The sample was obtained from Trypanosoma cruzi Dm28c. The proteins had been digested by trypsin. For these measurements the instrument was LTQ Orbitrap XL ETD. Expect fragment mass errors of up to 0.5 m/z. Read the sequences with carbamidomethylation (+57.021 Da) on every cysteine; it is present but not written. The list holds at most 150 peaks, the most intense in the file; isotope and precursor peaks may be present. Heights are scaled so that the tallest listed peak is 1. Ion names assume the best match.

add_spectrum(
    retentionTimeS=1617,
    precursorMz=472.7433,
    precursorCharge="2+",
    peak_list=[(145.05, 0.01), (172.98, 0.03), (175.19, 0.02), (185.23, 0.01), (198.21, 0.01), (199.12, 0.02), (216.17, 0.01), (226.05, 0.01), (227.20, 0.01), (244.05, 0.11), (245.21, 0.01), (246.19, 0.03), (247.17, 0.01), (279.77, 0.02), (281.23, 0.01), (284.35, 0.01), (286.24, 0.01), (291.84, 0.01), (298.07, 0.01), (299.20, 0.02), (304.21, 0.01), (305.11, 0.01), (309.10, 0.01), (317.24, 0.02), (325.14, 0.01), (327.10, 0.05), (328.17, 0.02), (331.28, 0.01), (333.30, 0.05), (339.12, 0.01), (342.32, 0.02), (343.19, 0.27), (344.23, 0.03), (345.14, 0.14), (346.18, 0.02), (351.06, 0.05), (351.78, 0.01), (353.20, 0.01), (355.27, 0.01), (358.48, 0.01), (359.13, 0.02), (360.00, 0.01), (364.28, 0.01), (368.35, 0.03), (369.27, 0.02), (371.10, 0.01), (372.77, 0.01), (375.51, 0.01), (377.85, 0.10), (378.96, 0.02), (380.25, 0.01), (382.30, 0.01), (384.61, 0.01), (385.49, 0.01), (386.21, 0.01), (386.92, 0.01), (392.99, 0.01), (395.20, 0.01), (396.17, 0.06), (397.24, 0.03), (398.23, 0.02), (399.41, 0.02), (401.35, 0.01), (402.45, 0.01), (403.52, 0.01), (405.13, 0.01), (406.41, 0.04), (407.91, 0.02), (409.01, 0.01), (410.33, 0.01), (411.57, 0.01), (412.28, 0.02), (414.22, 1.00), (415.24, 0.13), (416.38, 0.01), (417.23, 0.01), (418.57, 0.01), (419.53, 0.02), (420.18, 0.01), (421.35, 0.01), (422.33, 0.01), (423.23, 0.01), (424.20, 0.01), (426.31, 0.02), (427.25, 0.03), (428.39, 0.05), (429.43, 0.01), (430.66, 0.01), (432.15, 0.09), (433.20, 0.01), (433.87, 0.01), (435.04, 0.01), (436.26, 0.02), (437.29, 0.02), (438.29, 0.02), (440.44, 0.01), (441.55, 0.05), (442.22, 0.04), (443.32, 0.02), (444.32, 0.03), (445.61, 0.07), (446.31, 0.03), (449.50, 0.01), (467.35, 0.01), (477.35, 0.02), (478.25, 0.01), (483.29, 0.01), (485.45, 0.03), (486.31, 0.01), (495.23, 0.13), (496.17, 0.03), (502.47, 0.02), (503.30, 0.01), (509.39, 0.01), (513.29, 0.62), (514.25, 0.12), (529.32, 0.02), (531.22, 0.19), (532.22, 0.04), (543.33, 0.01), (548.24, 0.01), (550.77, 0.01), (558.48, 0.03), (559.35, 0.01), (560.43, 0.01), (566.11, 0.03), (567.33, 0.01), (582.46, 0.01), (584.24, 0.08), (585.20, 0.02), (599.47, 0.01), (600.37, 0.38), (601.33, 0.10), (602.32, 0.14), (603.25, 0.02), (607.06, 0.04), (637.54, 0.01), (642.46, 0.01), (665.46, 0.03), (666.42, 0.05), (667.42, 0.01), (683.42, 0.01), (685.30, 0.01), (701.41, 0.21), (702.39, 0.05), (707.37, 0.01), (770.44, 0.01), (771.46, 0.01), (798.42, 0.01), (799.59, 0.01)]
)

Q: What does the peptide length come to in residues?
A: Peptide length = 10 residues.

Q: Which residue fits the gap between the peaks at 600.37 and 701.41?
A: A difference of 101.04 is observed; it matches threonine (T), residue mass 101.05.

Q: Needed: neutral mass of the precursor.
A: 943.472 Da, from (m/z − 1.00728) × 2.

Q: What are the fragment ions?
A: y2 +AR = 246.19, y3 +P = 343.19, y4 +A = 414.22, y5 +V = 513.29, y6 +S = 600.37, y7 +T = 701.41, b2 +DG = 172.98, b3 +A = 244.05, b4 +T = 345.14, b5 +S = 432.15, b6 +V = 531.22, b7 +A = 602.32, y8-18^2 = 377.85, b4-18 = 327.10, b7-18 = 584.24, b5 iso1 = 433.20, y5 iso1 = 514.25, b6 iso1 = 532.22, b7-18 iso1 = 585.20, y6 iso1 = 601.33, b7 iso1 = 603.25, y7 iso1 = 702.39

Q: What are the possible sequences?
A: DGATSVAPAR
How sure: 0.99